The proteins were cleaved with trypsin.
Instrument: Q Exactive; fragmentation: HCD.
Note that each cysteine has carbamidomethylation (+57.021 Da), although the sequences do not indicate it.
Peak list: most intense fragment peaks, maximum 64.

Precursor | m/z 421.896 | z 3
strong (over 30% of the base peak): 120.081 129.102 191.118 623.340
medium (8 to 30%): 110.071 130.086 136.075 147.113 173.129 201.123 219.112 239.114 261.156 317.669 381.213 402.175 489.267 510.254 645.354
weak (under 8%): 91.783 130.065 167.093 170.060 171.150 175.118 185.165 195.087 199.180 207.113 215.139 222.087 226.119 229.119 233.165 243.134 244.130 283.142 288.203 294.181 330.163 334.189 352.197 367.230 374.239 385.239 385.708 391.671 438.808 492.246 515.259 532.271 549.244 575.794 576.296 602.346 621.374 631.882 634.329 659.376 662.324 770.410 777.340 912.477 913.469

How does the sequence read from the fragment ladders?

Precursor (3+) at m/z 421.896: neutral mass 1262.666 Da.

The y ladder begins at 19.018 (water plus a proton) and is read from the C-terminus:
y1 147.113: +128.095 = K
y2 261.156: +114.043 = N
y3 374.239: +113.083 = L/I
y4 489.267: +115.028 = D
y5 602.346: +113.079 = L/I
y7 912.477: +310.131 = a gap that may be F + Y (this step gives no order)
Final y -> MH+: 351.20 = an unassigned stretch

b ions read from the N-terminal end; the starting point is a proton (1.007):
b2 215.139: +214.132 = a gap that may be L/I + T (this step gives no order)
b3 352.197: +137.058 = H
b4 515.259: +163.062 = Y
b5 662.324: +147.065 = F

The steps fix <214.132>HYFLDLNK, where a mass stands for residues that they leave open. Any L could be I.

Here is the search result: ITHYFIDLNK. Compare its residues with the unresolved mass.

Gap 214.132 -> IT (214.132)
Total: 1262.666 Da calculated, 1262.666 Da from the precursor.

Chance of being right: 0.99
What each peak is:
110.071 immonium H
120.081 immonium F
129.102 y1-H2O+
130.086 y1-NH3+
136.075 immonium Y
147.113 y1+
215.139 b2+
244.130 y2-NH3+
261.156 y2+
334.189 b3-H2O+
352.197 b3+
374.239 y3+
402.175 internal THY
489.267 y4+
515.259 b4+
549.244 internal THYF
575.794 y9++
602.346 y5+
634.329 a5+
662.324 b5+
912.477 y7+